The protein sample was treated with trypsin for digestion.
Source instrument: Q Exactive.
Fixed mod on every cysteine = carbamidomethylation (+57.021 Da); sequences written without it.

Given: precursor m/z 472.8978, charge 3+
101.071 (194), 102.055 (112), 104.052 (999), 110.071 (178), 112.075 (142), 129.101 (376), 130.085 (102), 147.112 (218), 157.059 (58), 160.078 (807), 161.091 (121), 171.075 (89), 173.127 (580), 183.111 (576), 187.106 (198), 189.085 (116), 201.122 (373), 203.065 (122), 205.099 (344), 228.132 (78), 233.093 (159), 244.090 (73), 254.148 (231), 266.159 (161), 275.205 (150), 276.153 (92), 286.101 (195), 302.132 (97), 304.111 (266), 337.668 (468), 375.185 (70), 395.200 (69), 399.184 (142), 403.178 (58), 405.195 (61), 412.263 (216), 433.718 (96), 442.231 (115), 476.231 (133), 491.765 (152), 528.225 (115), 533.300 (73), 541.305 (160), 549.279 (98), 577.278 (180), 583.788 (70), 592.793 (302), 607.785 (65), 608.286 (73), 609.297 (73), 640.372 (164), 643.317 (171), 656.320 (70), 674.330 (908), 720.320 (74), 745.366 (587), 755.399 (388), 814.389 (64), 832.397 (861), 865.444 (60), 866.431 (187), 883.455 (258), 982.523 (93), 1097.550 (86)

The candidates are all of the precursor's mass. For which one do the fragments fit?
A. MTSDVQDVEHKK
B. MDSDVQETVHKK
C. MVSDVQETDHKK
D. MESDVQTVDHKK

MTSDVQDVEHKK, listed as A.

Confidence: 0.99
Ions assigned: 104.052 imm(M), 755.399 y6, 129.101 y1-18, 205.099 a2, 592.793 y10^2, 304.111 int TSD, 883.455 y7, 147.112 y1, 412.263 y3, 286.101 int TSD-18, 101.071 imm(Q), 866.431 y7-17, 110.071 imm(H), 643.317 y11^2, 640.372 y5, 541.305 y4, 233.093 b2, 491.765 y8^2, 275.205 y2, 442.231 y7^2, 102.055 imm(E), 130.085 y1-17, 549.279 y9^2, 302.132 int SDV, 433.718 y7-17^2, 982.523 y8, 1097.550 y9, 583.788 y10-18^2, 395.200 int EHK, 865.444 y7-18, 403.178 int TSDV
Apparently also in the isolation window: ISAPTAEEK, charge 2, m/z 473.25; its peaks: 201.122 b2, 276.153 y2, 405.195 y3, 476.231 y4, 577.278 y5, 674.330 y6, 745.366 y7, 832.397 y8